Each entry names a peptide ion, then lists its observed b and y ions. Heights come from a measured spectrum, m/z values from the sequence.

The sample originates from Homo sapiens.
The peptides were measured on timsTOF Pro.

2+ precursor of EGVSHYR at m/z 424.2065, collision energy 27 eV
• 338.182 (100) y2
• 475.241 (61) y3
• 562.273 (88) y4
• 661.342 (72) y5
• 673.294 (10) b6
• 718.363 (32) y6

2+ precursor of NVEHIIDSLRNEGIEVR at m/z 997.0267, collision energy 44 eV
• 274.187 (100) y2
• 480.220 (11) b4
• 516.314 (79) y4
• 573.336 (10) y5
• 593.304 (28) b5
• 816.421 (21) y7
• 821.415 (26) b7
• 1172.638 (11) y10

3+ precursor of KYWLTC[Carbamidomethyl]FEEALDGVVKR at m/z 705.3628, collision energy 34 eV
• 303.214 (25) y2
• 393.745 (23) y7^2+
• 402.282 (56) y3
• 429.264 (39) y8^2+
• 478.245 (11) b3
• 493.785 (23) y9^2+
• 500.241 (42) b7^2+
• 501.351 (5) y4
• 558.306 (21) y10^2+
• 558.372 (77) y5
• 564.763 (37) b8^2+
• 591.329 (27) b4
• 629.284 (36) b9^2+
• 664.803 (35) b10^2+
• 673.399 (100) y6
• 692.377 (19) b5
• 711.856 (39) y12^2+
• 762.380 (51) y13^2+
• 786.483 (34) y7
• 818.922 (40) y14^2+
• 852.407 (21) b6
• 857.520 (22) y8
• 911.961 (28) y15^2+
• 986.563 (52) y9
• 993.493 (31) y16^2+
• 999.476 (11) b7
• 1115.605 (19) y10
• 1128.518 (25) b8
• 1257.561 (31) b9
• 1328.598 (11) b10

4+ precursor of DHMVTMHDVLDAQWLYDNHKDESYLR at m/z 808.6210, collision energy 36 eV
• 253.093 (47) b2
• 384.134 (30) b3
• 426.678 (39) b7^2+
• 455.735 (33) y7^2+
• 483.202 (44) b4
• 484.192 (100) b8^2+
• 524.265 (22) y8^2+
• 533.726 (29) b9^2+
• 538.298 (22) y4
• 581.286 (22) y9^2+
• 584.250 (36) b5
• 590.268 (23) b10^2+
• 638.799 (31) y10^2+
• 647.781 (39) b11^2+
• 667.341 (26) y5
• 683.300 (43) b12^2+
• 715.290 (27) b6
• 720.331 (24) y11^2+
• 747.329 (28) b13^2+
• 776.873 (38) y12^2+
• 782.368 (19) y6
• 840.369 (42) b14^2+
• 852.349 (5) b7
• 869.913 (53) y13^2+
• 910.463 (32) y7
• 933.942 (5) y14^2+
• 967.376 (5) b8
• 969.461 (20) y15^2+
• 1026.974 (27) y16^2+
• 1047.522 (5) y8
• 1066.444 (23) b9
• 1083.516 (20) y17^2+
• 1133.050 (29) y18^2+
• 1161.565 (26) y9
• 1190.564 (17) y19^2+
• 1439.655 (26) y11

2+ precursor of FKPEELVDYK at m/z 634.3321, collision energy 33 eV
• 276.171 (41) b2
• 310.176 (46) y2
• 373.223 (19) b3
• 425.203 (30) y3
• 524.271 (13) y4
• 631.309 (19) b5
• 637.356 (12) y5
• 744.393 (20) b6
• 766.398 (38) y6
• 843.461 (4) b7
• 895.441 (27) y7
• 958.488 (10) b8
• 992.494 (100) y8
• 1120.589 (17) y9

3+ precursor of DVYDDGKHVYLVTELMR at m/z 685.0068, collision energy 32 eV
• 306.159 (24) y2
• 419.243 (62) y3
• 465.701 (51) b8^2+
• 493.193 (8) b4
• 512.778 (71) y8^2+
• 515.235 (44) b9^2+
• 548.286 (43) y4
• 596.767 (58) b10^2+
• 630.842 (44) y10^2+
• 649.334 (39) y5
• 653.309 (56) b11^2+
• 702.843 (100) b12^2+
• 723.400 (24) y12^2+
• 748.402 (45) y6
• 780.914 (16) y13^2+
• 838.427 (40) y14^2+
• 861.486 (25) y7
• 919.959 (34) y15^2+
• 930.395 (15) b8
• 1024.550 (20) y8
• 1123.618 (15) y9